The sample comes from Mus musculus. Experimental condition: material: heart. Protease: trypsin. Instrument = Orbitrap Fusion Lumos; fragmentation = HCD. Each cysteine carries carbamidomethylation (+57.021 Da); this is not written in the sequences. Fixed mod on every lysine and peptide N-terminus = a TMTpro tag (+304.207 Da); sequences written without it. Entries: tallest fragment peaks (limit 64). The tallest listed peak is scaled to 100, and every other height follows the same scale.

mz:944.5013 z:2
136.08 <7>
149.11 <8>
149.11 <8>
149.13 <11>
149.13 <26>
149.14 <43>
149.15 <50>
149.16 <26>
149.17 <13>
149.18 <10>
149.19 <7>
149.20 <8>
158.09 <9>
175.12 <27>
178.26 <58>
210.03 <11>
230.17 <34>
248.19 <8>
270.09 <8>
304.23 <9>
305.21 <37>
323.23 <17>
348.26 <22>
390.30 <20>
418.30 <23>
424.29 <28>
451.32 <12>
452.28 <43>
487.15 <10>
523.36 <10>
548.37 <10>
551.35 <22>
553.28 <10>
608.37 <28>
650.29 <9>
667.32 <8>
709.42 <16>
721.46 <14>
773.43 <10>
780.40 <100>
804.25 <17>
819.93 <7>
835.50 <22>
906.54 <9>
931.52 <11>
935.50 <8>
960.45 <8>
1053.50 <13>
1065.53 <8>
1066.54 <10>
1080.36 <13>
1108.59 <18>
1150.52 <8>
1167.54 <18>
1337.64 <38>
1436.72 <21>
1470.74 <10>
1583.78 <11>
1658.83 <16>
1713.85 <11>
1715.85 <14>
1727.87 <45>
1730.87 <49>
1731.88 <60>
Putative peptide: FVGINASDINYSAGR - 99%
Modifications: only the fixed ones; Elemental formula: C77[13C]7H131N21[15N]2O26; Error: +3.7 ppm; Intensity explained: 40%; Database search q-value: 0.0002; Residues whose order the peaks leave open: S7-D8, Y11-G14
Assigned peaks: 136.08 Y immonium | 158.09 y1-NH3+ | 175.12 y1+ | 305.21 cleaved tag | 424.29 a1+ | 452.28 b1+ | 523.36 a2+ | 551.35 b2+ | 553.28 y5+ | 608.37 b3+ | 650.29 y6-NH3+ | 667.32 y6+ | 721.46 b4+ | 780.40 y7+ | 835.50 b5+ | 906.54 b6+ | 935.50 precursor-H2O++ | 1053.50 y10+ | 1108.59 b8+ | 1150.52 y11-NH3+ | 1167.54 y11+ | 1337.64 y13+ | 1436.72 y14+